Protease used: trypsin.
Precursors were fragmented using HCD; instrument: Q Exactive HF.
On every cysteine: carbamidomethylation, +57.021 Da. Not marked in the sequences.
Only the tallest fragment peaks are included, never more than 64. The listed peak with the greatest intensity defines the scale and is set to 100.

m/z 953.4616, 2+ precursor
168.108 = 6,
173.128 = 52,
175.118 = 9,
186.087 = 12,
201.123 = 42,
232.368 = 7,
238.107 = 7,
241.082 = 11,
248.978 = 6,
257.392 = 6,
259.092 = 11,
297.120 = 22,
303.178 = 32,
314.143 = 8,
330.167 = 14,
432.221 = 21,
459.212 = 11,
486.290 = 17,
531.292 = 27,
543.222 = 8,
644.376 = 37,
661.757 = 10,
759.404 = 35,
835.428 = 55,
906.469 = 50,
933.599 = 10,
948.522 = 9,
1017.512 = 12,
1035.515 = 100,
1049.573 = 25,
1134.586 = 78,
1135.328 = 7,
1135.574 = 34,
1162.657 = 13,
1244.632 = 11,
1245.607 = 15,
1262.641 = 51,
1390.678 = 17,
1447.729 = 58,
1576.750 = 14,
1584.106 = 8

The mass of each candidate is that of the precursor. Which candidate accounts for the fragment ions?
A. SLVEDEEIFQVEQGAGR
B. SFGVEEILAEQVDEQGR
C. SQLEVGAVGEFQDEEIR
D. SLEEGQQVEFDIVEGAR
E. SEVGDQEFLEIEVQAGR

SLEEGQQVEFDIVEGAR, listed as D.

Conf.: 99%
Peak identities: [(173.128, "a2"), (175.118, "y1"), (186.087, "internal-GQ"), (201.123, "b2"), (241.082, "internal-EE-H2O"), (259.092, "internal-EE"), (303.178, "y3"), (330.167, "b3"), (432.221, "y4"), (459.212, "b4"), (531.292, "y5"), (644.376, "y6"), (759.404, "y7"), (906.469, "y8"), (1017.512, "y9-H2O"), (1035.515, "y9"), (1134.586, "y10"), (1244.632, "y11-H2O"), (1245.607, "y11-NH3"), (1262.641, "y11"), (1390.678, "y12"), (1447.729, "y13"), (1576.750, "y14")]